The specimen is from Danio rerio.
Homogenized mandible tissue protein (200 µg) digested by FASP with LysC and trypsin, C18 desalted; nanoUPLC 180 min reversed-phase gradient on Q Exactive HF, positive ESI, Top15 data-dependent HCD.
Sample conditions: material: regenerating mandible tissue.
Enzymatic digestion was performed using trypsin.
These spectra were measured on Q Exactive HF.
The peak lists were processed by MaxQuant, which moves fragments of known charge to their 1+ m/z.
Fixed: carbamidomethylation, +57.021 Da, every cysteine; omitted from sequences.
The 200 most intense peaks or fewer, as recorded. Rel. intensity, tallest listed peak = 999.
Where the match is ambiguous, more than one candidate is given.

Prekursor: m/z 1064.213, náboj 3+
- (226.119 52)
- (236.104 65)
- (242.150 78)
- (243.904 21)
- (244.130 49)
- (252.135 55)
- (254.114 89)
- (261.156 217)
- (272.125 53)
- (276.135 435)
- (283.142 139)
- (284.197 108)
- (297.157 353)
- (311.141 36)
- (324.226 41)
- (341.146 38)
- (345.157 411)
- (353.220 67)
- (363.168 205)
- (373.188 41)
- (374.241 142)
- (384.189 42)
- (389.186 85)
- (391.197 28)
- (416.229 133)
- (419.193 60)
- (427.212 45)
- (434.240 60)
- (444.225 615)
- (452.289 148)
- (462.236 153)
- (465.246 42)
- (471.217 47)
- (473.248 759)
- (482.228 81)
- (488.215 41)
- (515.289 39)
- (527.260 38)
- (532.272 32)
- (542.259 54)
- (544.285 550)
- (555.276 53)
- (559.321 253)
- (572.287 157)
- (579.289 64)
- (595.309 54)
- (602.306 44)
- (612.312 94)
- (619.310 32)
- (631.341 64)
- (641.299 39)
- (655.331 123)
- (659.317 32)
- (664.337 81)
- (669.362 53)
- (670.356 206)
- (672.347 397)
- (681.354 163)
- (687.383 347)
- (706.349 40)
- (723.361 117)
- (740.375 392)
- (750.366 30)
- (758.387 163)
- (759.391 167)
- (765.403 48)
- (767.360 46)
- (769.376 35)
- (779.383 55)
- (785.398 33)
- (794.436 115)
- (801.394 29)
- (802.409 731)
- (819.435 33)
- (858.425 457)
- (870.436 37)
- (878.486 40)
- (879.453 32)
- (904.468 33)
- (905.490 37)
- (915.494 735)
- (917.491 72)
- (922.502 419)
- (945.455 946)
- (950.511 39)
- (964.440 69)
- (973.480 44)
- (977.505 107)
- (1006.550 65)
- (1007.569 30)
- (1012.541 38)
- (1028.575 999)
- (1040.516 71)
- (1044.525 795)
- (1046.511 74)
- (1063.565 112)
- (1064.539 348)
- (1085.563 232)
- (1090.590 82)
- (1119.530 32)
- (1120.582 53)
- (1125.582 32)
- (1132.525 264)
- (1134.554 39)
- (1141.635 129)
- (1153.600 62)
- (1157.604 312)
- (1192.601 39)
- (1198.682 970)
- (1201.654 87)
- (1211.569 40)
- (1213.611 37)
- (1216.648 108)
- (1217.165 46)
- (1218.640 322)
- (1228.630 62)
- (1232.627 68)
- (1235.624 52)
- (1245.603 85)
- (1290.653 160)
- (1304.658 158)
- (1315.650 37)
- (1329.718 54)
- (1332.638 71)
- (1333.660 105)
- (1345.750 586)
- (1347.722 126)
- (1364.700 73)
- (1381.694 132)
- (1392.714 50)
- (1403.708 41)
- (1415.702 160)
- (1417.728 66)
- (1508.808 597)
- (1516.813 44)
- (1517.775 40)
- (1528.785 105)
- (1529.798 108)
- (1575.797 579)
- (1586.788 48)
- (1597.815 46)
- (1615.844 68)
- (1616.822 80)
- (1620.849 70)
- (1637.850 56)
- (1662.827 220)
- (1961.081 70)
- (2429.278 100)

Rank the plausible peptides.
IAVPAPTDIQFFDISPSSFIVSWQAPNSR
Estimated confidence: 99%

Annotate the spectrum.
473.25 y(4) | 544.29 y(5) | 672.35 y(6) | 858.43 y(7) | 945.46 y(8) | 1044.53 y(9) | 1157.60 y(10) | 1304.66 y(11) | 1575.80 y(14) | 1662.83 y(15) | 1213.61 y(21)++ | 284.20 b(3) | 452.29 b(5) | 765.40 b(8) | 878.49 b(9) | 1006.55 b(10) | 1415.70 b(13) | 1528.79 b(14) | 1615.84 b(15) | 527.26 y(5)-NH3 | 779.38 y(14)-H2O++ | 879.45 y(16)-H2O++ | 1597.82 b(15)-H2O | 254.11 int(SPS-H2O) | 272.13 int(SPS) | 283.14 int(APN) | 297.16 int(QAP) | 373.19 int(VSW) | 419.19 int(PSSF) | 482.23 int(PAPTD) | 555.28 int(PTDIQ) | 595.31 int(PAPTDI) | 1529.80 b(14) isotope

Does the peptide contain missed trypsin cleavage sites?
There are none.

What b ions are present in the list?
b3, b5, b8, b9, b10, b13, b14 and b15.

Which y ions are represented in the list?
y4, y5, y6, y7, y8, y9, y10, y11, y14, y15 and y21.

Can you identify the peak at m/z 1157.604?
m/z: 1157.604 | Ion: y(10) | Description: the last 10 residues (IVSWQAPNSR), charge 1+